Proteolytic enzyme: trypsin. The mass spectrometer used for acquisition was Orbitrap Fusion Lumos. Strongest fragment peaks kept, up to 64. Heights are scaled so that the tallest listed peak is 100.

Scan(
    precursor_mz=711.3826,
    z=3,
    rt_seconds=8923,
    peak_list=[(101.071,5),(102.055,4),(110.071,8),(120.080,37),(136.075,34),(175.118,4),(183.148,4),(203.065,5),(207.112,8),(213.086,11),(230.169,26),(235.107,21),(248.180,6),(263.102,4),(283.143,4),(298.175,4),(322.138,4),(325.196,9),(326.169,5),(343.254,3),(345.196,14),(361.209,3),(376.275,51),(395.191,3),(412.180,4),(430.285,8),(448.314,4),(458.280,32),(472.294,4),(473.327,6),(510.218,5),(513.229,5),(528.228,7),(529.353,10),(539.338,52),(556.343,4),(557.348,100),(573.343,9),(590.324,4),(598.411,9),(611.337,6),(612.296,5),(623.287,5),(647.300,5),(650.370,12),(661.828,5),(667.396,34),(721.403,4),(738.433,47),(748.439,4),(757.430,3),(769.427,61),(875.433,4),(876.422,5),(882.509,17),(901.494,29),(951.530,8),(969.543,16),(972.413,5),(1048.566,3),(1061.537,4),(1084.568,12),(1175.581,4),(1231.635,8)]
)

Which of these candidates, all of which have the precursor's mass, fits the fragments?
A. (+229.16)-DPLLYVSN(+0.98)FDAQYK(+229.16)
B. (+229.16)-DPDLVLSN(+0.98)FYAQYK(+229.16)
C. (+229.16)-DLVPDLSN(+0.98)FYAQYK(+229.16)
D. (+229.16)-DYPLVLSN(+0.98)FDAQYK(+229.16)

Final answer: C, (+229.16)-DLVPDLSN(+0.98)FYAQYK(+229.16). Matching b and y ions: 5 for A, 12 for B, 14 for C and 5 for D.

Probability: 99%
Matched peaks:
y1 376.275
y2 539.338
y3 667.396
y4 738.433
y5 901.494
y6 1048.566
b1 345.196
b2 458.280
b3 557.348
b5 769.427
b6 882.509
b7 969.543
b8 1084.568
b9 1231.635
y3-NH3 650.370
y4-NH3 721.403
y4-NH3++ 361.209
b7-H2O 951.530
a2 430.285
a3 529.353
SN(+0.98) internal 203.065
YA-CO internal 207.112
PD internal 213.086
YA internal 235.107
N(+0.98)F internal 263.102
PDL internal 326.169
PDLSN(+0.98) internal 528.228
imm. Q 101.071
imm. F 120.080
imm. Y 136.075
tag ion 230.169